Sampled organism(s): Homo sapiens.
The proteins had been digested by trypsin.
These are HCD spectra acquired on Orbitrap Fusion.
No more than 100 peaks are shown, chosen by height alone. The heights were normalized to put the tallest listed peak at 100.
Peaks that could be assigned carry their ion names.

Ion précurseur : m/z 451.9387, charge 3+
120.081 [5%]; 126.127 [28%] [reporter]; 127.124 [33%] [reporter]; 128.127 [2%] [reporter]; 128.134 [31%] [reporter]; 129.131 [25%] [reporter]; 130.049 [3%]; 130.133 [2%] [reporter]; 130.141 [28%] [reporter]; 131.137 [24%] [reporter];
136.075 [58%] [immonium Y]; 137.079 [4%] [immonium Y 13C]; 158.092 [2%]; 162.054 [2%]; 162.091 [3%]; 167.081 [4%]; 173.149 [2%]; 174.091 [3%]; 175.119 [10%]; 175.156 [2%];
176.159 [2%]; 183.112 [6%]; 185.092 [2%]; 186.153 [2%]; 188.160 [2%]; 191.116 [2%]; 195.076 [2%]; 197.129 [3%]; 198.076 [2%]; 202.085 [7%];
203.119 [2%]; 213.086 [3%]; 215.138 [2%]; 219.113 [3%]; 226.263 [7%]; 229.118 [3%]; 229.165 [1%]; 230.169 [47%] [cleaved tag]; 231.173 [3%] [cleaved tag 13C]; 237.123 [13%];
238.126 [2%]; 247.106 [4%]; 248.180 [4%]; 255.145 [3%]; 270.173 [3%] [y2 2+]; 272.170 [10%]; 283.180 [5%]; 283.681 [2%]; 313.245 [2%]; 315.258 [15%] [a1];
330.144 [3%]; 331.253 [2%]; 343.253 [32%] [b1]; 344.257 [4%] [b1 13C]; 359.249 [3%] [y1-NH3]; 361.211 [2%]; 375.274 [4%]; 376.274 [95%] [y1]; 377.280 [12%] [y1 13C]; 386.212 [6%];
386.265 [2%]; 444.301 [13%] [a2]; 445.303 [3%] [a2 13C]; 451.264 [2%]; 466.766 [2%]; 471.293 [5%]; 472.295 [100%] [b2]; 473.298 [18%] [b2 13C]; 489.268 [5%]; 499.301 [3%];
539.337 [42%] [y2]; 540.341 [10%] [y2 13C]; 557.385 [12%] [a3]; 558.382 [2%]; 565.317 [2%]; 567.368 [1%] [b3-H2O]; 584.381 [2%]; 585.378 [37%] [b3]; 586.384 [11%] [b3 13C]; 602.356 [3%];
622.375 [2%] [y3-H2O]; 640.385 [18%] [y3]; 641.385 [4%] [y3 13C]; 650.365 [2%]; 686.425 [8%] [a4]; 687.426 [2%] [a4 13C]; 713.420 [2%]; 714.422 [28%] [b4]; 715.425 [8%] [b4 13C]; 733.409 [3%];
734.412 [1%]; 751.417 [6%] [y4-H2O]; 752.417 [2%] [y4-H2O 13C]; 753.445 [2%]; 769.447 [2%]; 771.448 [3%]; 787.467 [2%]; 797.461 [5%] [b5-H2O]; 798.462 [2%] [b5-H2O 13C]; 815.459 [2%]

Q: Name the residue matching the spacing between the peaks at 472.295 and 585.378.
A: The spacing of 113.083 matches leucine or isoleucine (L/I), whose residue mass is 113.084.

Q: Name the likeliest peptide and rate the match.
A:
1) (tmt)-IELETYK(tmt) - almost certain, 99%

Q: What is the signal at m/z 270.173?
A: The ion at m/z 270.173 is y2 2+, corresponding to the last 2 residues (YK), charge 2+.